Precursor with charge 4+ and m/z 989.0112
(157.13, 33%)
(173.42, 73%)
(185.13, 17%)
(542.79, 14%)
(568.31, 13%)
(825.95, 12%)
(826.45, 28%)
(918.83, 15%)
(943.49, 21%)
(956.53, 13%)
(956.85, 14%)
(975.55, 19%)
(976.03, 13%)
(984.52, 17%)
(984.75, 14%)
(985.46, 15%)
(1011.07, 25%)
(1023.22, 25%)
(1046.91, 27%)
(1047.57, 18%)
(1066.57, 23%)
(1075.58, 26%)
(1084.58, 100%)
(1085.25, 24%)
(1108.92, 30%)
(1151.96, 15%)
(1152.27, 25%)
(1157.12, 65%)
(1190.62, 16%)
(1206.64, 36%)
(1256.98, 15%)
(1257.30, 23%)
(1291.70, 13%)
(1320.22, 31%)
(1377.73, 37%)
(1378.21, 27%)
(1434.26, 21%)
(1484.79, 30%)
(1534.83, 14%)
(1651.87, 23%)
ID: AISNNEADAVTLDGGLVYEAGLKPNN[Deamidated]LKPVVAEFHGTK
How sure: 0.45
Lower-ranked matches: AISNNEADAVTLDGGLVYEAGLKPN[Deamidated]NLKPVVAEFHGTK, probability 0.40
Localization is not certain.
Protein match: Serotransferrin (TF, Q29443)
Position in protein: 69-106
Species: Bos taurus
Peaks accounted for for the first candidate:
(157.13, 33%) a_2
(173.42, 73%) none
(185.13, 17%) b_2
(542.79, 14%) y_10++
(568.31, 13%) PNN[Deamidated]LK internal
(825.95, 12%) none
(826.45, 28%) y_15++
(918.83, 15%) y_26+++
(943.49, 21%) none
(956.53, 13%) y_27+++
(956.85, 14%) none
(975.55, 19%) y_18++
(976.03, 13%) none
(984.52, 17%) precursor-H2O++++
(984.75, 14%) precursor-NH3++++
(985.46, 15%) b_10
(1011.07, 25%) y_19++
(1023.22, 25%) y_29+++
(1046.91, 27%) y_30+++
(1047.57, 18%) none
(1066.57, 23%) y_10-H2O
(1075.58, 26%) y_20++
(1084.58, 100%) y_10
(1085.25, 24%) y_31+++
(1108.92, 30%) y_32+++
(1151.96, 15%) none
(1152.27, 25%) none
(1157.12, 65%) y_21++
(1190.62, 16%) none
(1206.64, 36%) y_22++
(1256.98, 15%) y_36+++
(1257.30, 23%) none
(1291.70, 13%) y_24++
(1320.22, 31%) y_25++
(1377.73, 37%) y_26++
(1378.21, 27%) none
(1434.26, 21%) y_27++
(1484.79, 30%) y_28++
(1534.83, 14%) none
(1651.87, 23%) y_15

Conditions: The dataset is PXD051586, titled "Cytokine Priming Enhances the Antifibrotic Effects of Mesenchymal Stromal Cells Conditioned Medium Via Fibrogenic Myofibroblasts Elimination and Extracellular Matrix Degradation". Organism of origin: Homo sapiens. Sample details: strain: adipose-derived mesenchymal stromal cells; material: conditioned medium; treatment: none (resting); extract: proteins retained on 3 kDa filter. The peptides come from proteins digested with trypsin. MS used: Orbitrap Fusion.